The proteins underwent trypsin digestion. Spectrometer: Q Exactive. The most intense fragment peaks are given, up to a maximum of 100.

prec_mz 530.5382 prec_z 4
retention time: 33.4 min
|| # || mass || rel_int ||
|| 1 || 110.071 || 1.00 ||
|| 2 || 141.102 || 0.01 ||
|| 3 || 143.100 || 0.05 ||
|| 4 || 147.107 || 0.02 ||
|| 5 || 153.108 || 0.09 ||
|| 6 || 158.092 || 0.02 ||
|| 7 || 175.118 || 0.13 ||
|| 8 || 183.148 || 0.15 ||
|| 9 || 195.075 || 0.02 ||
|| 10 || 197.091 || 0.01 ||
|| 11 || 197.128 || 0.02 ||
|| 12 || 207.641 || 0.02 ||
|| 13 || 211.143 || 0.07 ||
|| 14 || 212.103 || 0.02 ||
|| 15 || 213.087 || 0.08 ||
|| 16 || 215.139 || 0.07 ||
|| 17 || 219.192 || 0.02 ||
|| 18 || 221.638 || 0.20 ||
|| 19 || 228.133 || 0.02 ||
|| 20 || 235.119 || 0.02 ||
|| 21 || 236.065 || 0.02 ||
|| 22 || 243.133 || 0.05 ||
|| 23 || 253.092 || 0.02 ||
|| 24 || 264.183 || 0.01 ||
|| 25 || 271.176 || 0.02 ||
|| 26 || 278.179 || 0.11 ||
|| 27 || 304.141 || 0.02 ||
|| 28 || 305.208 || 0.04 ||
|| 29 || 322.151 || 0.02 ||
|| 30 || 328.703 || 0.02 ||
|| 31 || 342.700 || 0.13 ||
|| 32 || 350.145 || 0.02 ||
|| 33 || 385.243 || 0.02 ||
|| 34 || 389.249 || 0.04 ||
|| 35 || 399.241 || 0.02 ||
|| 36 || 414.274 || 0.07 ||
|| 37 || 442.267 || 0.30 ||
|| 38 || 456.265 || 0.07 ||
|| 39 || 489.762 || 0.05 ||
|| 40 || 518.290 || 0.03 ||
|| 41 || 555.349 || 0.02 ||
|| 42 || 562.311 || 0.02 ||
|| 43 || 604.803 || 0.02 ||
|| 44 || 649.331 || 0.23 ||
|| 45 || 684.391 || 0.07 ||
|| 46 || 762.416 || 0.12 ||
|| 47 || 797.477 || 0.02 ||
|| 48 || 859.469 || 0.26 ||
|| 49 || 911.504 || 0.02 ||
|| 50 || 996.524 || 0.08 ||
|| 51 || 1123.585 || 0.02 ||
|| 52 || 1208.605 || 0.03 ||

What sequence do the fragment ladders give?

Converting the precursor at m/z 530.5382 (4+) to neutral mass gives 2118.124 Da.

With water plus a proton (19.018) as the starting point, the y ladder from the C-terminus reads:
y1 175.118: +156.100 = R
y3 389.249: +214.131 = a gap, perhaps L/I + T
y4 518.290: +129.041 = E
y5 649.331: +131.041 = M
y6 762.416: +113.085 = L/I
y7 859.469: +97.053 = P
y8 996.524: +137.055 = H
y10 1208.605: +212.081 = a gap, perhaps D + P
From the final y ion to the full peptide (MH+): 910.53 = an unresolved gap

b ladder, starting at 1.007 for a proton, read from the N-terminus:
b1 442.267: +441.260 = H with the terminal +304.21
b2 555.349: +113.082 = L/I
b3 684.391: +129.042 = E
b4 797.477: +113.086 = L/I
b5 911.504: +114.027 = N
b7 1123.585: +212.081 = a gap, perhaps D + P

Putting the steps together: (itraq8)-HLELN[212.081 Da]HPLME[214.131 Da]R. This is not a full sequence. Each L may be isoleucine.

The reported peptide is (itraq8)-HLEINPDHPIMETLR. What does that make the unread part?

212.081 = PD (calculated 212.080)
214.131 = TL (calculated 214.132)
Total: 2118.120 Da calculated, 2118.124 Da from the precursor.

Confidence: very strong
Peak annotations: 175.118 y1; 389.249 y3; 518.290 y4; 649.331 y5; 762.416 y6; 859.469 y7; 996.524 y8; 1208.605 y10; 604.803 y10²⁺; 442.267 b1; 221.638 b1²⁺; 555.349 b2; 278.179 b2²⁺; 684.391 b3; 342.700 b3²⁺; 797.477 b4; 399.241 b4²⁺; 911.504 b5; 456.265 b5²⁺; 1123.585 b7; 562.311 b7²⁺; 158.092 y1-NH3; 271.176 y2-NH3; 489.762 y8-H2O²⁺; 414.274 a1; 183.148 PI-CO internal; 197.128 TL-H2O internal; 211.143 PI internal; 212.103 NP internal; 213.087 PD internal; 215.139 TL internal; 228.133 IN internal; 235.119 HP internal; 243.133 LE internal; 253.092 DH internal; 350.145 PDH internal; 110.071 imm. H; 305.208 tag ion